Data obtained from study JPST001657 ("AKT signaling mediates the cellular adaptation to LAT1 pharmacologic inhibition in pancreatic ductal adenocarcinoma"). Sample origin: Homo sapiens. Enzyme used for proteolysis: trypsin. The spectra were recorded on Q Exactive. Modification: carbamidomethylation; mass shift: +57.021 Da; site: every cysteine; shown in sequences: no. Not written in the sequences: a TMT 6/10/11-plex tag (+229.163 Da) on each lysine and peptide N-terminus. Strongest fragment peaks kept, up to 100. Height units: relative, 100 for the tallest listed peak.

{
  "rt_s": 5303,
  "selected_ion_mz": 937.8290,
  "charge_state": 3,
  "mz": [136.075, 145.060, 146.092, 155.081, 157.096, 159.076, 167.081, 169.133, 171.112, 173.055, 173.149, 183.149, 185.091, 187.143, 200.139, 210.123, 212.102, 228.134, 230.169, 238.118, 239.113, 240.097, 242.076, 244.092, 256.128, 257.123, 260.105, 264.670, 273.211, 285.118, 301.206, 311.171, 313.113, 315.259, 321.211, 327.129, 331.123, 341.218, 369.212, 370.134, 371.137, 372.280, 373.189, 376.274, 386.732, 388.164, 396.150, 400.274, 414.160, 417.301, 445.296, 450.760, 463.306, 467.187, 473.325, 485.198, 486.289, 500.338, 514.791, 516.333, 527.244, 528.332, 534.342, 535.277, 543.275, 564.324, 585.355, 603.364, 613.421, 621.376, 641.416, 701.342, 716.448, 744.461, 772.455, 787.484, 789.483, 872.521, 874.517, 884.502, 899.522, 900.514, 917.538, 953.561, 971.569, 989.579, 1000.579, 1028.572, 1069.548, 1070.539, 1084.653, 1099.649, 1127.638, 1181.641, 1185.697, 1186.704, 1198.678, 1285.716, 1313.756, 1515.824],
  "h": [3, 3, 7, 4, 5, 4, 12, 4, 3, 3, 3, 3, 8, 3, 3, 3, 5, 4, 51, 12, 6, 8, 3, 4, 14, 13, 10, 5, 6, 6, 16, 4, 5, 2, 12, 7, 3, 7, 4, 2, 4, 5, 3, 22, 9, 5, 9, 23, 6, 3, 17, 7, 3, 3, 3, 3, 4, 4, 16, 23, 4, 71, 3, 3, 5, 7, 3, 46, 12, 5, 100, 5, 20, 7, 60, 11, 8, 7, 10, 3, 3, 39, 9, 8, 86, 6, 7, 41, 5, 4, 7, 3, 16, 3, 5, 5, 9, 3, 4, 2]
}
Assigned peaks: y1+ +K at 376.274; y2+ +S at 463.306; y3+ +A at 534.342; y4+ +S[Phospho] at 701.342; y8+ at 1069.548; y8++ at 535.277; b1+ +A at 301.206; b2+ +V at 400.274; b3+ +Q at 528.332; b4+ +L at 641.416; b5+ +M at 772.455; b6+ +Q at 900.514; b7+ +Q at 1028.572; b8+ +V at 1127.638; b9+ +A at 1198.678; b10+ +S at 1285.716; y2-H2O+ at 445.296; y3-H2O+ at 516.333; y4-H3PO4+ at 603.364; y5-H3PO4+ at 716.448; y6-H3PO4+ at 787.484; y7-H3PO4+ at 874.517; y8-H3PO4+ at 971.569; y8-H3PO4++ at 486.289; y9-H3PO4+ at 1084.653; y10-H3PO4+ at 1185.697; y12-H3PO4+ at 1313.756; y14-H3PO4+ at 1515.824; b9-NH3+ at 1181.641; a1+ at 273.211; a2+ at 372.280; a3+ at 500.338; a4+ at 613.421; a5+ at 744.461; a6+ at 872.521; a7+ at 1000.579; a8+ at 1099.649; int. N[Deamidated]G-CO at 145.060; int. PS-CO at 157.096; int. AS at 159.076; int. PS-H2O at 167.081; int. VA at 171.112; int. N[Deamidated]G at 173.055; int. PS at 185.091; int. VQ-CO at 200.139; int. VQ at 228.134; int. PSA-H2O at 238.118; int. N[Deamidated]GA at 244.092; int. PSA at 256.128; int. QQ at 257.123; int. MQ at 260.105; int. ASN[Deamidated]G at 331.123; int. VQL at 341.218; int. LPSA at 369.212; int. QLM at 373.189; int. MQQ at 388.164; intact tag at 230.169; y10-H3PO4+ M+1 at 1186.704
Shortlist: {"AVQLMQQVASN[Deamidated]GATLPSALS[Phospho]ASK": "45%", "AVQLMQQVASNGATLPSALSAS[Phospho]K with an M+1 precursor": "40%", "anything else": "15%"}
Taxon: Homo sapiens
Precursor neutral mass: 2810.465 Da